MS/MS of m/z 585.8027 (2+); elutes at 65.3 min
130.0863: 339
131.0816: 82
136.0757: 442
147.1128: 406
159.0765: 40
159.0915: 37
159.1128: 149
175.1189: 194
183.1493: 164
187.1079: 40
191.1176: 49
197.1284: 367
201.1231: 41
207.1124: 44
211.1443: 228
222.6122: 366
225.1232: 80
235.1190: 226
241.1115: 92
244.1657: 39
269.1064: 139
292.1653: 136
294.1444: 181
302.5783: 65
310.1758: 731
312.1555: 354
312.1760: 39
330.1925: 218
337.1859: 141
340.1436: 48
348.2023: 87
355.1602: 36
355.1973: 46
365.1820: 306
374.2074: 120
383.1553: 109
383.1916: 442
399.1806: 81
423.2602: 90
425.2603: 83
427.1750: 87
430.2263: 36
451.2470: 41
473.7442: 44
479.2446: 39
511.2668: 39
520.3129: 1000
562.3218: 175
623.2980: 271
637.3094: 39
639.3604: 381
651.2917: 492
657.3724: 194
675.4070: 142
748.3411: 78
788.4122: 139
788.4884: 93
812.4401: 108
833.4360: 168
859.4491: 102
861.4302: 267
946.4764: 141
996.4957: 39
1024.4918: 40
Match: [Gln->pyro-Glu]-QLSAMHPIYK
Est. probability: 99%
Modifications: cyclisation to pyroglutamate on the N-terminus
Molecular formula: C54H83N13O14S
Theoretical neutral mass: 1169.5903 Da
Intensity explained: 76%
Bond coverage: 8 of 9
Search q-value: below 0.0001
Neutral mass: 1169.591 Da
Order not shown by the fragments: Q1-L2
Matched peaks:
130.0863: 339 [y1-NH3]
131.0816: 82 [internal SA-CO]
136.0757: 442 [imm. Y]
147.1128: 406 [y1]
159.0765: 40 [internal SA]
159.0915: 37 [none]
159.1128: 149 [none]
175.1189: 194 [none]
183.1493: 164 [internal PI-CO]
187.1079: 40 [none]
191.1176: 49 [none]
197.1284: 367 [a2]
201.1231: 41 [internal LS]
207.1124: 44 [b2-H2O]
211.1443: 228 [internal PI]
222.6122: 366 [none]
225.1232: 80 [b2]
235.1190: 226 [internal HP]
241.1115: 92 [internal MH-CO]
244.1657: 39 [none]
269.1064: 139 [internal MH]
292.1653: 136 [y2-H2O]
294.1444: 181 [b3-H2O]
302.5783: 65 [none]
310.1758: 731 [y2]
312.1555: 354 [b3]
312.1760: 39 [none]
330.1925: 218 [none]
337.1859: 141 [none]
340.1436: 48 [internal AMH]
348.2023: 87 [internal HPI]
355.1602: 36 [none]
355.1973: 46 [a4]
365.1820: 306 [b4-H2O]
374.2074: 120 [internal PIY]
383.1553: 109 [none]
383.1916: 442 [b4]
399.1806: 81 [none]
423.2602: 90 [y3]
425.2603: 83 [none]
427.1750: 87 [internal SAMH]
430.2263: 36 [y7++]
451.2470: 41 [none]
473.7442: 44 [y8++]
479.2446: 39 [internal MHPI]
511.2668: 39 [internal HPIY]
520.3129: 1000 [y4]
562.3218: 175 [none]
623.2980: 271 [a6]
637.3094: 39 [none]
639.3604: 381 [none]
651.2917: 492 [b6]
657.3724: 194 [y5]
675.4070: 142 [none]
748.3411: 78 [b7]
788.4122: 139 [y6]
788.4884: 93 [none]
812.4401: 108 [none]
833.4360: 168 [a8]
859.4491: 102 [y7]
861.4302: 267 [b8]
946.4764: 141 [y8]
996.4957: 39 [a9]
1024.4918: 40 [b9]

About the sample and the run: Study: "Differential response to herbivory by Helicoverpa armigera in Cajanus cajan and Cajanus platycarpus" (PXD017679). Sampled organism(s): Cajanus cajan. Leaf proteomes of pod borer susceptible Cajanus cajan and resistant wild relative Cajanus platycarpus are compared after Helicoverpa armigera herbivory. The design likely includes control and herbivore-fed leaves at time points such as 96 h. Proteins were proteolysed with trypsin. The instrument used was Q Exactive HF.